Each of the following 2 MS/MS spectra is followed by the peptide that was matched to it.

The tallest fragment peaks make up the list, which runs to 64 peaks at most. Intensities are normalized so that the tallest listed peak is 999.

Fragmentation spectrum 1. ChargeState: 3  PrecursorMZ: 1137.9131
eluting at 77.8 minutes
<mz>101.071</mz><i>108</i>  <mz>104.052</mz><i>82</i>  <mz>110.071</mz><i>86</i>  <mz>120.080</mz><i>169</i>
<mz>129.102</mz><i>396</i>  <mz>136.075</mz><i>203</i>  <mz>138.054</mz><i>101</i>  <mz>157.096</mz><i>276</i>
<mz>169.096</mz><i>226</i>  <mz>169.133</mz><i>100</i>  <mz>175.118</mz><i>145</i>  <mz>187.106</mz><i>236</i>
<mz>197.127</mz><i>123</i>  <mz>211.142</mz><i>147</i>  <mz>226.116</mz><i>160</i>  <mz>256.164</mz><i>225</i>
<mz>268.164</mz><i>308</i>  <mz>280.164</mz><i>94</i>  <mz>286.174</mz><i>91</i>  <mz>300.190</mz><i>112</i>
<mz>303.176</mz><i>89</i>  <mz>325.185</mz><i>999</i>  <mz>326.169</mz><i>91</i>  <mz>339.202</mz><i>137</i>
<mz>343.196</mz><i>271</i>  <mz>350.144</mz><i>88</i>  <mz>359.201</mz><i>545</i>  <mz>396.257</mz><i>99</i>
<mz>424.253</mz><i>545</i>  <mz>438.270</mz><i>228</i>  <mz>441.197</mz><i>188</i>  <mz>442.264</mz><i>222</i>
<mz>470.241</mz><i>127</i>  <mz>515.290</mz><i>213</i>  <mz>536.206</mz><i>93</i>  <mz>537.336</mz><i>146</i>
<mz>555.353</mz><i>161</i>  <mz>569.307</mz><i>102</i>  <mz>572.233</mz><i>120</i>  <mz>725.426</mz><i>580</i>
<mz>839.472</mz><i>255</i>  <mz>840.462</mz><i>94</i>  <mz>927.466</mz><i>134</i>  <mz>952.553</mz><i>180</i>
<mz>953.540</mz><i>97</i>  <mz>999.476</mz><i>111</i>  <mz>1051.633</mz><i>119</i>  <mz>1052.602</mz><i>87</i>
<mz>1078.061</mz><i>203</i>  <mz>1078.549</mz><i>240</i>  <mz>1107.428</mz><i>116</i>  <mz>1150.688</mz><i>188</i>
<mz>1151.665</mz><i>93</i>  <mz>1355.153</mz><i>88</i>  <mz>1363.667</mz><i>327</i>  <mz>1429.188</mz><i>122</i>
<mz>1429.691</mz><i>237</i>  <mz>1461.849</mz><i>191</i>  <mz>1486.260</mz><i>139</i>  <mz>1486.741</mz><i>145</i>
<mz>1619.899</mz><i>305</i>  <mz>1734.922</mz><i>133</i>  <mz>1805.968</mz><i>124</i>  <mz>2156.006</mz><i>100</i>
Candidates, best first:
- GVVSVIMPVEDMPHDAN(+0.98)GTPVDVVLNPLGVPSR 0.98
Annotation:
175.12: y1+
359.20: y3+
515.29: y5+
725.43: y7+
839.47: y8+
952.55: y9+
1150.69: y11+
1619.90: y16+
1734.92: y17+
1805.97: y18+
1078.06: y21++
1363.67: y26++
1429.19: y27++
157.10: b2+
256.16: b3+
343.20: b4+
442.26: b5+
555.35: b6+
1355.15: y26-NH3++
325.19: b4-H2O+
424.25: b5-H2O+
537.34: b6-H2O+
129.10: a2+
169.10: int(VS-H2O)
169.13: int(PV-CO)
187.11: int(VS)
197.13: int(PV)
211.14: int(PL)
268.16: int(PLG)
286.17: int(VVS)
300.19: int(SVI)
326.17: int(PVE)
350.14: int(PHD)
438.27: int(LNPL)
441.20: int(PVED)
536.21: int(PHDAN(+0.98))
572.23: int(PVEDM)
104.05: imm M
110.07: imm H
1429.69: y27++ isotope

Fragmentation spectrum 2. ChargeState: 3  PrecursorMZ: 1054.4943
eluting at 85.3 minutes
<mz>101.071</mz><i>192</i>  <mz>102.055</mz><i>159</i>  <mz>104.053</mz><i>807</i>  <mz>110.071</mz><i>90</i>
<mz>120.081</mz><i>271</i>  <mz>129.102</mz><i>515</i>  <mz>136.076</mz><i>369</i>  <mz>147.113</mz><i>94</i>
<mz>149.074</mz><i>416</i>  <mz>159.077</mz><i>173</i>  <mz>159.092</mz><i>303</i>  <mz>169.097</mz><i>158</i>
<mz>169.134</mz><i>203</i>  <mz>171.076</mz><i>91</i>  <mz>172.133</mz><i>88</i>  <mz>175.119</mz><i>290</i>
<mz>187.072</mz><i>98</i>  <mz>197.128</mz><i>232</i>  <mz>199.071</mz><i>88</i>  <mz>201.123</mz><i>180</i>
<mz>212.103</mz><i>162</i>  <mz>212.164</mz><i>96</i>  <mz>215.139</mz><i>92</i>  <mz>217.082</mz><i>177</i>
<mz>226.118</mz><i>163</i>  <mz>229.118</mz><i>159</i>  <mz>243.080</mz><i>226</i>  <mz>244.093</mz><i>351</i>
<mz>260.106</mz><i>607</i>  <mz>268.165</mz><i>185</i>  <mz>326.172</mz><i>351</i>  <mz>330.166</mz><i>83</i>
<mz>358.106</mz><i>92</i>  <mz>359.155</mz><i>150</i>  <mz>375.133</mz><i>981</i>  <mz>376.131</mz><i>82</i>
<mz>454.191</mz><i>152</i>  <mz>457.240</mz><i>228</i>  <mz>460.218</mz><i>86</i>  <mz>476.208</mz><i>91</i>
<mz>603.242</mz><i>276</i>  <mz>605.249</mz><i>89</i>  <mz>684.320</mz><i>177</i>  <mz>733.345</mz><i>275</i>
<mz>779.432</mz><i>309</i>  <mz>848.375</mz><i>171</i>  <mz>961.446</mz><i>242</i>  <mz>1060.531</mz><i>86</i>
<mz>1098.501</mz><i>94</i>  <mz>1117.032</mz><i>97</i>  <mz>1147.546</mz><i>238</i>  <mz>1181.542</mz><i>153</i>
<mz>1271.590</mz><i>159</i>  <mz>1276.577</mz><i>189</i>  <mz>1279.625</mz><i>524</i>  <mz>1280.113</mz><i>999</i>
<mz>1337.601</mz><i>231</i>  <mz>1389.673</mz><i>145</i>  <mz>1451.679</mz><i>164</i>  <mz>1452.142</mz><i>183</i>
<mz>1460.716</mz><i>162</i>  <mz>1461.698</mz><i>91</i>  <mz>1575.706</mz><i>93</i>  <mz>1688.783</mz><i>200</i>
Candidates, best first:
- MQDLDPVETQEWLDALESVLDKEGEDR with an M+1 precursor 0.98
Annotation:
175.12: y1+
476.21: y4+
605.25: y5+
733.35: y6+
848.38: y7+
961.45: y8+
1060.53: y9+
1147.55: y10+
1276.58: y11+
1389.67: y12+
1460.72: y13+
1117.03: y19++
1181.54: y20++
1279.63: y22++
260.11: b2+
375.13: b3+
603.24: b5+
243.08: b2-NH3+
358.11: b3-NH3+
159.08: int(DA-CO)
169.13: int(PV-CO)
187.07: int(DA)
197.13: int(PV)
199.07: int(ES-H2O)
201.12: int(DL-CO)
217.08: int(ES)
229.12: int(DL)
244.09: int(QD)
326.17: int(LDP)
330.17: int(VET)
359.16: int(ETQ)
684.32: int(PVETQE)
101.07: imm Q
102.06: imm E
104.05: imm M
159.09: imm W

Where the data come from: The protease used was trypsin. The instrument in this experiment was Q Exactive HF; ions were fragmented by HCD.